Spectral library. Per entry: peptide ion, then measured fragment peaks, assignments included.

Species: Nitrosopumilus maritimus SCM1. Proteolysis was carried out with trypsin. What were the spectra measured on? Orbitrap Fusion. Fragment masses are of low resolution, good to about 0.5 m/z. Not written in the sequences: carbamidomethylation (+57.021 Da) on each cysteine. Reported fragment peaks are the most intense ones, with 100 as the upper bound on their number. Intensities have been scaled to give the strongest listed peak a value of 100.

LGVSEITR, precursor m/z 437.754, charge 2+
99.10 / 5 | 99.42 / 3
110.16 / 2 | 129.16 / 7
130.09 / 2 | 136.13 / 4
141.14 / 2 | 143.17 / 6 = a2
147.12 / 2 | 157.11 / 2 = y1-18
158.15 / 2 | 159.12 / 3
169.12 / 2 | 171.14 / 19 = b2
172.13 / 2 | 173.23 / 1
175.15 / 7 = y1 | 186.10 / 3
187.15 / 5 | 195.17 / 1
197.18 / 1 | 199.14 / 2
201.22 / 13 | 215.19 / 2
217.11 / 4 | 218.19 / 1
225.18 / 3 | 226.17 / 2
243.12 / 1 | 244.17 / 2
248.19 / 3 | 251.19 / 1
254.21 / 1 | 259.12 / 6
262.18 / 1 | 270.17 / 4 = b3
271.18 / 1 | 276.22 / 6 = y2
298.19 / 2 | 299.17 / 1
300.25 / 1 | 330.22 / 1
339.27 / 1 | 344.24 / 1
345.18 / 1 | 349.27 / 3
352.77 / 1 | 355.24 / 1
359.23 / 1 | 367.26 / 2
369.20 / 1 | 372.31 / 5
373.21 / 2 | 377.34 / 1
387.23 / 1 | 389.34 / 13 = y3
390.29 / 3 = y3 13C | 428.81 / 1
429.26 / 2 | 431.22 / 1
462.32 / 4 | 486.32 / 1
490.36 / 1 | 500.34 / 2
518.36 / 20 = y4 | 519.35 / 4 = y4 13C
575.43 / 3 | 576.35 / 1
587.41 / 4 = y5-18 | 588.36 / 2
605.42 / 100 = y5 | 606.36 / 32 = y5 13C
646.43 / 6 | 647.38 / 2
686.39 / 1 | 687.43 / 1
688.47 / 2 | 704.46 / 27 = y6
705.45 / 9 = y6 13C | 743.45 / 3 = y7-18
744.44 / 3 | 761.48 / 80 = y7
762.47 / 34 = y7 13C
Estimated probability: 99%